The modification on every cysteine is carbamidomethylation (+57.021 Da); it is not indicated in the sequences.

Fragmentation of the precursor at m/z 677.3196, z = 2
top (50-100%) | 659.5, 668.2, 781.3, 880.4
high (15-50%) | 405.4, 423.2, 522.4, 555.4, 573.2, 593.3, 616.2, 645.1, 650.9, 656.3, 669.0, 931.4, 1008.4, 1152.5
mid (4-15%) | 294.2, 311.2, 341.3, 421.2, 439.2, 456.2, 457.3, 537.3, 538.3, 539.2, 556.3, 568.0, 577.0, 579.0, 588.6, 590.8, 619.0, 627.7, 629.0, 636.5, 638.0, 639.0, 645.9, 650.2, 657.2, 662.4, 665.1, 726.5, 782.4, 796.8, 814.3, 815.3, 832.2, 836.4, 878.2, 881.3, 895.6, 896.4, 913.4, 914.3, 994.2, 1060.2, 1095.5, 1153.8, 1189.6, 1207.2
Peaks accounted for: 294.2 [y2 +M[Oxidation]K], 423.2 [y3 +E], 593.3 [y5 +AV], 781.3 [y7 +TS], 880.4 [y8 +V], 1008.4 [y9 +Q], 1095.5 [y10 +S], 1152.5 [y11 +G], 573.2 [b6], 832.2 [b9 +TSA], 931.4 [b10 +V], 662.4 [y6-H2O], 456.2 [b5-H2O], 656.3 [b7-H2O], 814.3 [b9-H2O], 913.4 [b10-H2O], 914.3 [b10-NH3], 1189.6 [b12-H2O], 668.2 [precursor-H2O 2+], 782.4 [y7 13C], 881.3 [y8 13C]
Candidates, best first: {"SNGSQVTSAVEM[Oxidation]K": "confident"}
Mods: oxidation on M12
Monoisotopic mass: 1352.6242 Da
Share of listed intensity explained: 47%
Protein match: ABC transporter substrate-binding protein (FXB42_11815, A0A5D0WLH7)
Protein's organism: Acetobacterium wieringae
Neutral mass: 1352.625 Da
Residues whose order the peaks leave open: S1-N2, T7-S8, M12-K13

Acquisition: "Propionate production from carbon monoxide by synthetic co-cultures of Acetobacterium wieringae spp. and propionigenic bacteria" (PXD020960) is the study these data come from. Organisms in this study: Acetobacterium wieringae and Anaerotignum neopropionicum DSM 3847. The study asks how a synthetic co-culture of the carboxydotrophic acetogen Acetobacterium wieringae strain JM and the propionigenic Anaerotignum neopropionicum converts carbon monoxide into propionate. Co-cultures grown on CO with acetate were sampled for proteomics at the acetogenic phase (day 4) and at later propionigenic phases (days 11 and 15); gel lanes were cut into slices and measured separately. Conditions of this sample: strain: Acetobacterium wieringae strain JM + Anaerotignum neopropionicum DSM 3847; material: cell pellet; treatment: carbon monoxide with 20 mM acetate; medium: basal medium with 1 mM formate, 0.1 g/L yeast extract, 20 mM acetate, CO/N2/CO2 (50:30:20) headspace; time: day 15; extract: SDS lysate, in-gel trypsin digest; fraction: gel slice 3. Protease for the digest: trypsin. Recorded with CID fragmentation (instrument: LTQ Orbitrap). Fragment masses are of low resolution, good to about 0.5 m/z.